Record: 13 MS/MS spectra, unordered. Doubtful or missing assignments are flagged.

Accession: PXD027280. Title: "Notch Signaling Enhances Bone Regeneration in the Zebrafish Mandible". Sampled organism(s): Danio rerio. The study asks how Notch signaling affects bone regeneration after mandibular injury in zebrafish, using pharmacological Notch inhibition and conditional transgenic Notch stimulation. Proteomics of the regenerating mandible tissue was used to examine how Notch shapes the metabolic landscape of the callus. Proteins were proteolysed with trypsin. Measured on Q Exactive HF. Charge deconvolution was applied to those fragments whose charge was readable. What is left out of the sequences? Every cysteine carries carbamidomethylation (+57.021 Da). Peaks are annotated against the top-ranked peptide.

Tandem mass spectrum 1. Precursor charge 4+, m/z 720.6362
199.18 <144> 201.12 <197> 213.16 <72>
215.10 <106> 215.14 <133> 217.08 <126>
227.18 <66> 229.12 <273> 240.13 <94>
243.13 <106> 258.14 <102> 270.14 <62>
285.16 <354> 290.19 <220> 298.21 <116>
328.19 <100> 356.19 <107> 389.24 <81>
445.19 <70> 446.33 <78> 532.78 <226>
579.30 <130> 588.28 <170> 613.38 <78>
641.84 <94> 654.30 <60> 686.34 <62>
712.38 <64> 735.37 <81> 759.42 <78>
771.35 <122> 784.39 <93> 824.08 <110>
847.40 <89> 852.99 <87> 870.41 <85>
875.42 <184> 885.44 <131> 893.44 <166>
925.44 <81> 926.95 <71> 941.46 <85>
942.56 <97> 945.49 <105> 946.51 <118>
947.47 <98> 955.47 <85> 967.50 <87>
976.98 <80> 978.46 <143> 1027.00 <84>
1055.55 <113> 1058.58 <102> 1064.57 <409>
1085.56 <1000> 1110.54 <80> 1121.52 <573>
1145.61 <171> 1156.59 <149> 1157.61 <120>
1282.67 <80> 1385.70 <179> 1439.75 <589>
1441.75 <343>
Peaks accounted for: 258.14 (y2-H2O); 298.21 (b3); 389.24 (y3); 588.28 (b11^2); 641.84 (y10^2); 759.42 (y6); 852.99 (y14^2); 945.49 (y7); 1058.58 (y8); 1145.61 (y9); 1157.61 (y20-H2O^2); 1282.67 (y10); 1385.70 (b13)
What it could be:
1. LAIIHCAGHSDPILVHSLWQEIIEK (very likely, 90%)
Backbone bonds with an ion: 9 of 24
Taxon: Danio rerio

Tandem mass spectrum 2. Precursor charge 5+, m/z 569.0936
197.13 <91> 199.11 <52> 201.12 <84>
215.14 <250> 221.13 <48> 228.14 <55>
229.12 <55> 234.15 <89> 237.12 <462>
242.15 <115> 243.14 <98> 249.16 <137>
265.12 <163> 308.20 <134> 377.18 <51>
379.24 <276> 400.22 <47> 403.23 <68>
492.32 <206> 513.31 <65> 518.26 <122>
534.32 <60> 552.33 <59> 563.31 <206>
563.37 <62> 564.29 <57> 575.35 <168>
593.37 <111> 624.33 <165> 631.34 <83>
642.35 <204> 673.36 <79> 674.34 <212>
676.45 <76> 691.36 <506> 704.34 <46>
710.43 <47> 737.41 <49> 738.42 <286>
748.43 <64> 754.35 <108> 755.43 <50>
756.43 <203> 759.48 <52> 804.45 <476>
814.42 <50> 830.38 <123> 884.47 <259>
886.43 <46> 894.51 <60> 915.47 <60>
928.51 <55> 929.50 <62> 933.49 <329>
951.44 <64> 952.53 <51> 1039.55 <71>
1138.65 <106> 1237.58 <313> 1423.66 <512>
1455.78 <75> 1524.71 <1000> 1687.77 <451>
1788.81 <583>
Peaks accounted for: 308.20 (int PPL); 379.24 (b4); 492.32 (b5); 593.37 (int PPLALT); 676.45 (b7); 754.35 (y12-NH3^2); 759.48 (b8-H2O); 830.38 (y6); 1237.58 (y10); 1423.66 (y11); 1524.71 (y12); 1687.77 (y13); 1788.81 (y14)
What it could be:
1. IAPPLALTYLTYTWGNHVHEECKK (very likely, 90%)
Backbone bonds with an ion: 9 of 23
Taxon: Danio rerio

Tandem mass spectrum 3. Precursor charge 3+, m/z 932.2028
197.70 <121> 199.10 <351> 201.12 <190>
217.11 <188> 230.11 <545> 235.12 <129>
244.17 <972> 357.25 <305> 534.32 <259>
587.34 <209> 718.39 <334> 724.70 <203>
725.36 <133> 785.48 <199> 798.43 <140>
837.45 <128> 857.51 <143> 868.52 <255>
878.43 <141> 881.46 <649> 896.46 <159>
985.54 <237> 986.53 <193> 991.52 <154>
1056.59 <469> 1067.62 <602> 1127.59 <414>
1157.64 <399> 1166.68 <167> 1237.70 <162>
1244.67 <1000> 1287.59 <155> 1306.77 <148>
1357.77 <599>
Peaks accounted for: 201.12 (int SL); 244.17 (y2); 357.25 (y3); 534.32 (b11^2); 587.34 (y5); 785.48 (y7); 868.52 (b8); 985.54 (y9); 1056.59 (y10); 1067.62 (b11); 1157.64 (y11); 1166.68 (b12); 1237.70 (b13); 1244.67 (y12); 1357.77 (y13)
What it could be:
1. VVRTALLDAAGVASLLSTAEAVVTEIPK (very likely, 90%)
Backbone bonds with an ion: 13 of 27
Taxon: Danio rerio

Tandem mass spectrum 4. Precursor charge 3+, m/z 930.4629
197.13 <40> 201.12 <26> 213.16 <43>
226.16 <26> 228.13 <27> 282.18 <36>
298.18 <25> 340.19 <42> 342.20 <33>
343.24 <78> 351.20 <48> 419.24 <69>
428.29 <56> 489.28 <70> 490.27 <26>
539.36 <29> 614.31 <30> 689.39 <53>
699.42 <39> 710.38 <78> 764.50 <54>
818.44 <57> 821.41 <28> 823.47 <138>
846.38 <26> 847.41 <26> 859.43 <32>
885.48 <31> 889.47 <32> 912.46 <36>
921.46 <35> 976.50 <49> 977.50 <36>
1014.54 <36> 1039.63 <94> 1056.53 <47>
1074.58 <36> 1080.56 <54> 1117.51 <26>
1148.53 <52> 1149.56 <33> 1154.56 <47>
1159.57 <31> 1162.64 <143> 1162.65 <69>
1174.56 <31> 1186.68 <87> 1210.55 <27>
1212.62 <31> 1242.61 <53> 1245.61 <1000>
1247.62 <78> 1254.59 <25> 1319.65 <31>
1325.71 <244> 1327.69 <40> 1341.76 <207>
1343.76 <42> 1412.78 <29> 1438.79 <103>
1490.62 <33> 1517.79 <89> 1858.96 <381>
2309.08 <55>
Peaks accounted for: 282.18 (b3); 298.18 (int PLS); 343.24 (y3); 351.20 (b4-H2O); 539.36 (y5); 764.50 (y7); 859.43 (b8); 1039.63 (y10); 1117.51 (b10); 1154.56 (y20^2); 1174.56 (b21^2); 1186.68 (y11); 1245.61 (y22-H2O^2); 1254.59 (y22^2); 1490.62 (b13)
What it could be:
1. APLSIFDDEEEEDLFSSTPKPVPVK (very likely, 90%)
Backbone bonds with an ion: 11 of 24
Taxon: Danio rerio

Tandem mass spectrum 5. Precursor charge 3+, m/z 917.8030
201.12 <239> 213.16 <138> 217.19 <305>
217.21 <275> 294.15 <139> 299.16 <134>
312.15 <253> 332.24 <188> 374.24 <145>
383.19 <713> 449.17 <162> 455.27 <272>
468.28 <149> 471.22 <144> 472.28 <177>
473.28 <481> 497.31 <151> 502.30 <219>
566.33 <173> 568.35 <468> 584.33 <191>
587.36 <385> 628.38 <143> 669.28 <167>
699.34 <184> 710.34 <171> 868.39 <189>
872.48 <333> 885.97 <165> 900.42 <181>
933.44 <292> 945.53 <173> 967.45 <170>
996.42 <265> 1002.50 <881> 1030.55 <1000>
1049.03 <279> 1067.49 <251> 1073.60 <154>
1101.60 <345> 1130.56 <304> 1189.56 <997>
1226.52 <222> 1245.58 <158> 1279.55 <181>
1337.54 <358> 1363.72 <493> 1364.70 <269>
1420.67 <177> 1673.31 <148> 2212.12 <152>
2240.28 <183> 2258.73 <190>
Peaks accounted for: 213.16 (b2); 374.24 (y3); 497.31 (b6); 502.30 (y4); 566.33 (b7-H2O); 584.33 (b7); 669.28 (int PAQDQE); 872.48 (y7); 1030.55 (y9); 1049.03 (y19^2); 1101.60 (y10)
What it could be:
1. LVAAAASAPAQDQEAQQASAQELQNLK (very likely, 90%)
Backbone bonds with an ion: 9 of 26
Taxon: Danio rerio

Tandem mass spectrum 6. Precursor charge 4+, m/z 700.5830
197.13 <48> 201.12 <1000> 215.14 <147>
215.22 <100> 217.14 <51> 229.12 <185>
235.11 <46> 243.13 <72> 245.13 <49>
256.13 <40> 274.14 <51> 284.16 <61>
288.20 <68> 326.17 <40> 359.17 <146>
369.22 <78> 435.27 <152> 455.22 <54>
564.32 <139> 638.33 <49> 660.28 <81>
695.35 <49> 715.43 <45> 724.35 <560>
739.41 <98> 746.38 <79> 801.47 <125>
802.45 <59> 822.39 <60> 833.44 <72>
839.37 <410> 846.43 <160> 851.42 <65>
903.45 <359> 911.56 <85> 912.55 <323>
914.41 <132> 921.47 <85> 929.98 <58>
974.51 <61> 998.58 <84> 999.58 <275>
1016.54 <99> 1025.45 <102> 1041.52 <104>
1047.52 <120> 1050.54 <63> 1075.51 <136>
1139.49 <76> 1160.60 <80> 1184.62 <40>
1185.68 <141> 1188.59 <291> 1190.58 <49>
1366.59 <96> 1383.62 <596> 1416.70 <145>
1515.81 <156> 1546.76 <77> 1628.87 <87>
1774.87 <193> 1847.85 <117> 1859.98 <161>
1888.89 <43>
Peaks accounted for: 201.12 (a2); 217.14 (int PF-CO); 229.12 (b2); 235.11 (int FS); 245.13 (int PF); 288.20 (y2); 359.17 (int PFN); 435.27 (y3); 564.32 (y4); 660.28 (int PFNWD); 724.35 (y5); 839.37 (y6); 1025.45 (y7); 1139.49 (y8); 1366.59 (y10-NH3); 1383.62 (y10); 1416.70 (b12); 1774.87 (b15)
What it could be:
1. DIFSQTTVHHHIPFNWDCEFIR (very likely, 90%)
Backbone bonds with an ion: 9 of 21
Taxon: Danio rerio

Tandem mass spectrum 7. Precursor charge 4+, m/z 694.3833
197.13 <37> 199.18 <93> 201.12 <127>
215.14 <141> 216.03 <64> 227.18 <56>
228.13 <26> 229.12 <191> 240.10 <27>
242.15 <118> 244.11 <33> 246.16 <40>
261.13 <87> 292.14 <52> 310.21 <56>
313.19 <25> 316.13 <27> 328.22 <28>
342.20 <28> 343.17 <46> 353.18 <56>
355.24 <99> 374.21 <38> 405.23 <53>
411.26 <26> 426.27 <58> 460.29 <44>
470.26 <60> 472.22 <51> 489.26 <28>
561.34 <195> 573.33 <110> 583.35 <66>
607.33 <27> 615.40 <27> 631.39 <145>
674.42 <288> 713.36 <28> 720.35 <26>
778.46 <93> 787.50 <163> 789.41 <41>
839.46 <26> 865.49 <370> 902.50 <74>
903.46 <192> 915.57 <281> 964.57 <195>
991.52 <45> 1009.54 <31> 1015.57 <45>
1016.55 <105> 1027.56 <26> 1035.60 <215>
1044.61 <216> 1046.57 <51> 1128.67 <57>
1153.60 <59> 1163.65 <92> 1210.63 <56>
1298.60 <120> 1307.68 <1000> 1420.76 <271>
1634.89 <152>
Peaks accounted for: 197.13 (int TI-H2O); 199.18 (int LL-CO); 201.12 (a2); 215.14 (int TI); 227.18 (int LL); 228.13 (int VQ); 229.12 (b2); 242.15 (int IQ); 292.14 (int PGH); 310.21 (int ITL-H2O); 316.13 (int WE); 328.22 (int ITL); 342.20 (b3); 355.24 (int IQL); 405.23 (int LPGH); 470.26 (b4); 489.26 (y4); 583.35 (b5); 839.46 (b7); 865.49 (y15-H2O^2); 903.46 (y7); 1009.54 (b9-H2O); 1016.55 (y8); 1027.56 (b9); 1153.60 (y9); 1210.63 (y10); 1307.68 (y11); 1420.76 (y12); 1634.89 (y14)
What it could be:
1. VEIQLQQSTITLLPGHIWEVQVDK (near certain, 99%)
Backbone bonds with an ion: 14 of 23
Taxon: Danio rerio

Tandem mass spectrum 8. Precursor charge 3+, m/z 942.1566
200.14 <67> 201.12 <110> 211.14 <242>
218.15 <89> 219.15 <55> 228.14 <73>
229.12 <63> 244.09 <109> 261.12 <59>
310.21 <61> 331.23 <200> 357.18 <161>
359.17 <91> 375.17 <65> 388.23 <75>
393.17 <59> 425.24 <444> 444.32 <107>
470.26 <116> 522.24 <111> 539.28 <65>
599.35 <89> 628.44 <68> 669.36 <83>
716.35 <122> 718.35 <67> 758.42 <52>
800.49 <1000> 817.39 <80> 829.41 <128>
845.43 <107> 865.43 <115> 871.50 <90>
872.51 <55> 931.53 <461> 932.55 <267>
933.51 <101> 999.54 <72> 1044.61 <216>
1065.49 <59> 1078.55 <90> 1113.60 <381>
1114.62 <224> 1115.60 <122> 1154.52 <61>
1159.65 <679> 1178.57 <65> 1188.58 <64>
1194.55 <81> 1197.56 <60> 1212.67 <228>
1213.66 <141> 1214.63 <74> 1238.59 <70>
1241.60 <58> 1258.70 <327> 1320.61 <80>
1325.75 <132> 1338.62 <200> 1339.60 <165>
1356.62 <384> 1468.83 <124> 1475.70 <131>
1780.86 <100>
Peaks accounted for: 200.14 (y2-H2O); 201.12 (y2-NH3); 211.14 (int PL); 218.15 (y2); 229.12 (int DL); 244.09 (int GDA); 310.21 (int PLV); 331.23 (y3); 357.18 (int GDAL); 375.17 (b4-H2O); 393.17 (b4); 425.24 (int PLVD); 444.32 (y4); 522.24 (b5-H2O); 628.44 (y6); 669.36 (int PLVDLM); 718.35 (b13-H2O^2); 800.49 (y8); 931.53 (y9); 1044.61 (y10); 1154.52 (b10); 1159.65 (y11); 1238.59 (b23-H2O^2); 1258.70 (y12); 1338.62 (b12-H2O); 1339.60 (b12-NH3); 1356.62 (b12); 1468.83 (y14); 1780.86 (b16)
What it could be:
1. AAYSFYNVHTTTPLVDLMGDALILAK (very likely, 90%)
Backbone bonds with an ion: 12 of 25
Taxon: Danio rerio

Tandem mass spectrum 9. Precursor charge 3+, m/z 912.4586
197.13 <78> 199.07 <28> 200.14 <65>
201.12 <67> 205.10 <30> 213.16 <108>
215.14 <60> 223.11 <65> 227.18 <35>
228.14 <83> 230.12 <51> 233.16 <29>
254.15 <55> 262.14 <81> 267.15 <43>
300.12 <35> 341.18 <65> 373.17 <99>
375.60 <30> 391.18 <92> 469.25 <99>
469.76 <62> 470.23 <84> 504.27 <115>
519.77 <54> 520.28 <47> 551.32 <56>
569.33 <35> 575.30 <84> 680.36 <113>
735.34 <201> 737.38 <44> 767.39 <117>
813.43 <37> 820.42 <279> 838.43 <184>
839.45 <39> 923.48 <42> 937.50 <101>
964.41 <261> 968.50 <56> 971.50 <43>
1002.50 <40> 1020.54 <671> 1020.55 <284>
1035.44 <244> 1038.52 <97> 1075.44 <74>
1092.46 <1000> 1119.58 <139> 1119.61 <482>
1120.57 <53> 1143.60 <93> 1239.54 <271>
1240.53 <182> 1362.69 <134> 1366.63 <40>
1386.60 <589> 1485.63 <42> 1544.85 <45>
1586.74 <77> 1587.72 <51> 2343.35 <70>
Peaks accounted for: 197.13 (int VP); 201.12 (int IS); 205.10 (int FG); 213.16 (b2); 262.14 (y2); 373.17 (y3-H2O); 391.18 (y3); 470.23 (int PVSDA); 504.27 (y4); 575.30 (y5); 735.34 (y6); 964.41 (y8); 1035.44 (y9); 1075.44 (y10-NH3); 1092.46 (y10); 1239.54 (y11); 1386.60 (y12); 1586.74 (y14)
What it could be:
1. IVPVSDAPISAVTVFFGANDCALEDK (very likely, 90%)
Backbone bonds with an ion: 12 of 25
Taxon: Danio rerio

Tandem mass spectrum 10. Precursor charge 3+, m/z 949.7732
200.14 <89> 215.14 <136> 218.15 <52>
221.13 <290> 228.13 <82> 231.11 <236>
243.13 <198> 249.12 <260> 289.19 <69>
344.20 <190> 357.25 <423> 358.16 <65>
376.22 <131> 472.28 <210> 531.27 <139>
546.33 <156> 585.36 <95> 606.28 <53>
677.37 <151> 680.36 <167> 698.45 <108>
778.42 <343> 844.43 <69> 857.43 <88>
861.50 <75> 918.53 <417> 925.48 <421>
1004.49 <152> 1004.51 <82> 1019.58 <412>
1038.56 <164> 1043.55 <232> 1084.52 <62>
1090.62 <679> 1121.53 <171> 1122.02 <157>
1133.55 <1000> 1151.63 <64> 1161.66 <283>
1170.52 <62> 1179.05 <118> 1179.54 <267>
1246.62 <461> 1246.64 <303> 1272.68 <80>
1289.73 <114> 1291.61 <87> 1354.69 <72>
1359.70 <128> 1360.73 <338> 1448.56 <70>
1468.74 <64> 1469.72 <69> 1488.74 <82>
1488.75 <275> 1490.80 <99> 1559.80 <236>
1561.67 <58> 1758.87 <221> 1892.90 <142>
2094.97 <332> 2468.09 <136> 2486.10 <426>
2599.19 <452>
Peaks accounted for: 200.14 (y2-H2O); 218.15 (y2); 221.13 (a2); 231.11 (b2-H2O); 249.12 (b2); 289.19 (y3); 344.20 (b3-H2O); 358.16 (int LED); 376.22 (y4); 472.28 (y5-NH3); 546.33 (y6); 606.28 (b5); 677.37 (y7); 778.42 (y8); 925.48 (y9); 1038.56 (y10); 1121.53 (y21^2); 1151.63 (y11); 1170.52 (y22-NH3^2); 1179.05 (y22^2); 1291.61 (y24-NH3^2); 1468.74 (y14); 1892.90 (y18); 2094.97 (y20); 2468.09 (y23-H2O); 2486.10 (y23); 2599.19 (y24)
What it could be:
1. FTLEDFSDEGTHDSDLLFTMGLSAAK (near certain, 99%)
Backbone bonds with an ion: 16 of 25
Taxon: Danio rerio

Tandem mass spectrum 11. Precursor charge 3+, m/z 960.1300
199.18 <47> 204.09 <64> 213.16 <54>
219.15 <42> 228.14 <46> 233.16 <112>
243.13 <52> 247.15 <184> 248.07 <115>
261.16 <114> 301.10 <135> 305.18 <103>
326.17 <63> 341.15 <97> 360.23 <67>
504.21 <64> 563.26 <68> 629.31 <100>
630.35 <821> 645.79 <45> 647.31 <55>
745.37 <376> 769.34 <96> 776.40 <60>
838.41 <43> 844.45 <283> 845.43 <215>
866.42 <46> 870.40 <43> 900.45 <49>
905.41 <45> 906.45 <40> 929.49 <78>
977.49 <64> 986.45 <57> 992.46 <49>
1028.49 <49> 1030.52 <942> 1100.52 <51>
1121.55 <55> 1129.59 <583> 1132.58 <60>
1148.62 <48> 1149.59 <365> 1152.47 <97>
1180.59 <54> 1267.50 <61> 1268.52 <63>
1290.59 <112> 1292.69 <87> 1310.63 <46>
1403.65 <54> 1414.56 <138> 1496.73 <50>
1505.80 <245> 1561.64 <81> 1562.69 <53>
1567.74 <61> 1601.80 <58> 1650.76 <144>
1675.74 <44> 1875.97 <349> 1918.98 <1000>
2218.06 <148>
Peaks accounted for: 248.07 (b2); 305.18 (y3); 326.17 (int DPL); 341.15 (int PDQ); 504.21 (int PDQY); 630.35 (y6); 745.37 (y7); 844.45 (y8); 845.43 (y22^3); 1030.52 (y9); 1129.59 (y10)
What it could be:
1. SCPDQYASLKEEELVVWVDPLDGTK (very likely, 90%)
Backbone bonds with an ion: 8 of 24
Taxon: Danio rerio

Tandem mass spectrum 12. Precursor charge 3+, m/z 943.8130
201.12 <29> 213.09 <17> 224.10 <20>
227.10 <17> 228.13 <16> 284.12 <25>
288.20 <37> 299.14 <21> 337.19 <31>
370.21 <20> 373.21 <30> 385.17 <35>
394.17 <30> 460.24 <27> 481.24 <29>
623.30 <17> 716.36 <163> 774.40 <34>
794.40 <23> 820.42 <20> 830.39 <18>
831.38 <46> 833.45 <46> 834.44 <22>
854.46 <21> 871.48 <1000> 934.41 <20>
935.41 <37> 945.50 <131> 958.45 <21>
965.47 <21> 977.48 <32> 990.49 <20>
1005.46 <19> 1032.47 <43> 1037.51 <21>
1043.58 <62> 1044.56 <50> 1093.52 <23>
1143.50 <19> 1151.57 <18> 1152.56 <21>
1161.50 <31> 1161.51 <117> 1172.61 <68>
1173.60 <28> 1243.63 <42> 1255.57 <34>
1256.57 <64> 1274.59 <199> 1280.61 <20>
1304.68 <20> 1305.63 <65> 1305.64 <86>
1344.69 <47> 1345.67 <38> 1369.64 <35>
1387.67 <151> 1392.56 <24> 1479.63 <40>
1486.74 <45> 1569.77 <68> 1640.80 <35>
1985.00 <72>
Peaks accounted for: 201.12 (int VT); 854.46 (y7-NH3); 871.48 (y7); 1043.58 (y9); 1143.50 (b13-NH3); 1172.61 (y10); 1243.63 (y11); 1255.57 (b14-H2O); 1256.57 (b14-NH3); 1344.69 (y12); 1369.64 (b15-NH3); 1569.77 (b17-NH3); 1640.80 (b18-NH3)
What it could be:
1. ATNGAGQATSTAELLVTAETAPPNFIQR (toss-up, 60%)
2. other (toss-up, 40%)

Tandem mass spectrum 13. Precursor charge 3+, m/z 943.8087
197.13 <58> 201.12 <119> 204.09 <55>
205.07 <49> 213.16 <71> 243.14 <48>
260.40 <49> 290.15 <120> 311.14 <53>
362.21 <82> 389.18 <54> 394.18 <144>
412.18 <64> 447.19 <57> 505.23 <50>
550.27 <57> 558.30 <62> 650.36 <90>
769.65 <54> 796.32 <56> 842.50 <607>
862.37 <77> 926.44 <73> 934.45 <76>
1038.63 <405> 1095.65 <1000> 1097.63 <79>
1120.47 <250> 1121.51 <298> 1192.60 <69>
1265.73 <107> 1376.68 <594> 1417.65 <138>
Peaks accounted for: 197.13 (int PV); 201.12 (int SI); 205.07 (int M[Oxidation]G); 213.16 (b2); 842.50 (y8); 1038.63 (y10); 1095.65 (y11); 1120.47 (b10); 1265.73 (y13); 1417.65 (b13)
What it could be:
1. IVSYHTSGCDPSIM[Oxidation]GIGPVPAITEALK (very likely, 90%)
Backbone bonds with an ion: 7 of 26
Taxon: Danio rerio